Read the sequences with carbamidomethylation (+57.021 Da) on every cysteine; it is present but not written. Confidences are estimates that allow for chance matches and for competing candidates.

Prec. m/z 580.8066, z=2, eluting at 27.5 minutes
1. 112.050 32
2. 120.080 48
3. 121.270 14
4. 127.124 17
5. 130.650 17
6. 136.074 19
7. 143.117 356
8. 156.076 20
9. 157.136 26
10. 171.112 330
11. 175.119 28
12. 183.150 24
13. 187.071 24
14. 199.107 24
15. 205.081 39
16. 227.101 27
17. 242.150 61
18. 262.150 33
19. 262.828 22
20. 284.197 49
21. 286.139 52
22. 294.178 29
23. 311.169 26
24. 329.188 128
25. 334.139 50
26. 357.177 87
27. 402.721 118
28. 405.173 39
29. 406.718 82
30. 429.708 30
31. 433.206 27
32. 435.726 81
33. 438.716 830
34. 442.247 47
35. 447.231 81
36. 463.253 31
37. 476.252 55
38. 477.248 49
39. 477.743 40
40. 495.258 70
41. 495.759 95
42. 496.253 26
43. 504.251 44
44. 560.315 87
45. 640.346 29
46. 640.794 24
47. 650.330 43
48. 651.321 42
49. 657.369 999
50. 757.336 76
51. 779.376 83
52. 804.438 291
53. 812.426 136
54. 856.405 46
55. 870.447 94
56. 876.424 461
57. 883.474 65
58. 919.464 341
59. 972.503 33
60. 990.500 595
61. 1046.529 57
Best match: AVAN[+0.9840]FPISGQR, almost certain
PTMs: deamidation on N4
Formula: C51H81N15O16
Monoisotopic mass: 1159.5986 Da
Bonds covered: 7 of 10
Protein match: Fumarate hydratase class II (fumC, A0A0D8FX52)
Protein positions: 30-40
Interpreted peaks: 175.119 (y(1)); 447.231 (y(4)); 560.315 (y(5)); 657.369 (y(6)); 329.188 (y(6)++); 804.438 (y(7)); 402.721 (y(7)++); 919.464 (y(8)); 990.500 (y(9)); 495.759 (y(9)++); 171.112 (b(2)); 242.150 (b(3)); 357.177 (b(4)); 640.346 (y(6)-NH3); 143.117 (a(2)); 187.071 (internal-AN[+0.9840]); 286.139 (internal-VAN[+0.9840]); 334.139 (internal-AN[+0.9840]F); 433.206 (internal-VAN[+0.9840]F); 120.080 (immonium F)

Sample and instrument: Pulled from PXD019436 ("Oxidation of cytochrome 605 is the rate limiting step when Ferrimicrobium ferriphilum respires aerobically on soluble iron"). The biological source of the sample is Ferrimicrobium acidiphilum DSM 19497. Recorded for this sample: strain: DSM 19497; material: cells. The peptides result from digestion with trypsin. Run on Orbitrap Fusion, fragmented with HCD.